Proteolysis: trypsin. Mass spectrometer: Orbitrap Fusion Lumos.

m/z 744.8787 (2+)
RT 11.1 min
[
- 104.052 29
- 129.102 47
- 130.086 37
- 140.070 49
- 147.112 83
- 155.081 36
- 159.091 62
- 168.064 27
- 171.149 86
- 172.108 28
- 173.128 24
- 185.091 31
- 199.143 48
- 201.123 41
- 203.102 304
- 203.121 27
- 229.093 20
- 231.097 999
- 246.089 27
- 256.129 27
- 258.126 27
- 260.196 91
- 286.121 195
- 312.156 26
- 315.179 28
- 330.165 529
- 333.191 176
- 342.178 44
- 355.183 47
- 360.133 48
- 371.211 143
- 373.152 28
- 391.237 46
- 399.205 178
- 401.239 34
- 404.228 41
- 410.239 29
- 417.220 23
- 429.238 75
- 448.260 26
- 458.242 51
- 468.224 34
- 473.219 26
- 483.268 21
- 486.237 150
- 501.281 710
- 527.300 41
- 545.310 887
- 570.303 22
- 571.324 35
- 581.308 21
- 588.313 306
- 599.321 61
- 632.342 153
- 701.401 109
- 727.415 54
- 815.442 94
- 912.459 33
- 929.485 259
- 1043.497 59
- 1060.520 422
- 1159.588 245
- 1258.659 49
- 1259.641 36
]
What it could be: {"TEVVMNNLSPAWK": "very strong, 99%"}
Calculated monoisotopic mass: 1487.7442 Da | Precursor error: -0.9 ppm | Intensity explained: 67% | Backbone bonds with an ion: 11 of 12 | Observed mass: 1487.743 Da | Residues whose order the peaks leave open: T1-E2
Peak annotations: {"immonium M": 104.052, "y1-H2O": 129.102, "y1-NH3": 130.086, "y1": 147.112, "immonium W": 159.091, "internal-VV-CO": 171.149, "internal-LS-CO": 173.128, "internal-SP": 185.091, "internal-VV": 199.143, "internal-LS": 201.123, "a2": 203.102, "internal-NN": 229.093, "b2": 231.097, "internal-MN": 246.089, "internal-SPA": 256.129, "b3-H2O": 312.156, "y2-H2O": 315.179, "b3": 330.165, "y2": 333.191, "internal-NNL": 342.178, "internal-MNN": 360.133, "a4": 401.239, "y3": 404.228, "b4": 429.238, "internal-MNNL": 473.219, "y4-H2O": 483.268, "y4": 501.281, "y5-H2O": 570.303, "y5": 588.313, "y6": 701.401, "y7": 815.442, "y8-NH3": 912.459, "y8": 929.485, "y9-NH3": 1043.497, "y9": 1060.520, "y10": 1159.588, "y11": 1258.659}